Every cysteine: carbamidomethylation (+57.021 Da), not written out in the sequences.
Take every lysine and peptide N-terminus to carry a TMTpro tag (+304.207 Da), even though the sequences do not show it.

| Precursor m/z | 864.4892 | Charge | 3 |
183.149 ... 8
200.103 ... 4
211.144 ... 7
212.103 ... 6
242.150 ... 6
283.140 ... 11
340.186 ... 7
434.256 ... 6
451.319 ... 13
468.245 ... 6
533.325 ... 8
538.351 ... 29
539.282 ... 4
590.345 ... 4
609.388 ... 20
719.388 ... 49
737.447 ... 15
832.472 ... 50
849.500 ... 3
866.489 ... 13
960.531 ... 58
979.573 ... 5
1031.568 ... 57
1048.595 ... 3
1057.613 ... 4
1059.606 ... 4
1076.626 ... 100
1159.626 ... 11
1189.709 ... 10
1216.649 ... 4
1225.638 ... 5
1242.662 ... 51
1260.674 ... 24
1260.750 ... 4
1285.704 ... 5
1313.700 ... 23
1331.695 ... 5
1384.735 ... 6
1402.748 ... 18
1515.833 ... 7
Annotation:
int. LP-CO	183.149
int. QA	200.103
int. LP	211.144
int. LQ	242.150
int. PLE	340.186
b(1)	434.256
y(1)	451.319
int. PLEQ	468.245
b(2)	533.325
y(2)	538.351
int. PLEQA	539.282
b(3)	590.345
y(3)	609.388
b(4)	719.388
y(4)	737.447
b(5)	832.472
y(5)	866.489
b(6)	960.531
y(6)	979.573
b(7)	1031.568
y(7)-NH3	1059.606
y(7)	1076.626
b(8)	1159.626
y(8)	1189.709
b(9)-H2O	1242.662
b(9)	1260.674
y(9)	1260.750
b(10)-H2O	1313.700
b(11)-H2O	1384.735
b(11)	1402.748
b(12)	1515.833
Top hit: EVGELQAQTAALPLEQASK
Certainty: 0.99
PTMs: only the fixed ones
Theoretical neutral mass: 2590.4463 Da
Share of listed intensity explained: 93%
Cleavages seen: 18 of 18
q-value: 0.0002

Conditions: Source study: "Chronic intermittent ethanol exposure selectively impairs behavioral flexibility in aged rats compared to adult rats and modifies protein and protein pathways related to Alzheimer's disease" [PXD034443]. Organism(s): Rattus norvegicus. Sample details: material: hippocampus; time: young adult (8 weeks old at start); tmt mix: ethanol gavage and water gavage rats; fraction: 21. Proteins were proteolysed with trypsin. Spectra from Q Exactive HF.